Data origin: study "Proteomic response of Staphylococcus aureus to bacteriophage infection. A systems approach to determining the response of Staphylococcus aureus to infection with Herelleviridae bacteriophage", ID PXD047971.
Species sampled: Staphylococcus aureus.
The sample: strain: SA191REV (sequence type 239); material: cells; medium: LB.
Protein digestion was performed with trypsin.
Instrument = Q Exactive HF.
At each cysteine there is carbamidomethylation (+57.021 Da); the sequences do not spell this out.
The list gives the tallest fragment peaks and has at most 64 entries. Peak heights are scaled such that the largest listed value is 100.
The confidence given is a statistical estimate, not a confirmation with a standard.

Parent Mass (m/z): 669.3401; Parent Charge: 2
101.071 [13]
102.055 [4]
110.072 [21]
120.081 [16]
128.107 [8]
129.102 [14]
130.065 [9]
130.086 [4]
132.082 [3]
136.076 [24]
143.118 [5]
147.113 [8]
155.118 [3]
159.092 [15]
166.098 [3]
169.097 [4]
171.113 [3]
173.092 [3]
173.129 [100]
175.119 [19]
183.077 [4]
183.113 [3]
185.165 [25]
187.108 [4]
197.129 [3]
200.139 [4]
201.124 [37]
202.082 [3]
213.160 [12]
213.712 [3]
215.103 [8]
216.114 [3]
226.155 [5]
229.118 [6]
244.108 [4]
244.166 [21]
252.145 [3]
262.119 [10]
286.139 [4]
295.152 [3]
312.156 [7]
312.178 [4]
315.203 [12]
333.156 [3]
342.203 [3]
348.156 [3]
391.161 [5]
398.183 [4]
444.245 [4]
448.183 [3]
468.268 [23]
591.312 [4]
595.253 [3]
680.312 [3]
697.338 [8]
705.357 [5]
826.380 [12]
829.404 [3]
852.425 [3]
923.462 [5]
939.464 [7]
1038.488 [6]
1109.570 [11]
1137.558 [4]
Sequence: TVVDAFNFEAPK
Match probability: 0.99
Modifications: none
Precursor error: -0.5 ppm
Bonds covered: 10 of 11
Specificity: one end was not made by the enzyme
Annotation: [(102.055, "imm(E)"), (120.081, "imm(F)"), (129.102, "y1-H2O"), (130.086, "y1-NH3"), (147.113, "y1"), (173.129, "a2"), (183.113, "b2-H2O"), (201.124, "b2"), (226.155, "y2-H2O"), (244.166, "y2"), (286.139, "VDA internal"), (315.203, "y3"), (333.156, "AFN internal"), (348.156, "FEA internal"), (391.161, "NFE internal"), (444.245, "y4"), (448.183, "DAFN internal"), (591.312, "y5"), (705.357, "y6"), (852.425, "y7"), (923.462, "y8"), (1038.488, "y9"), (1137.558, "y10")]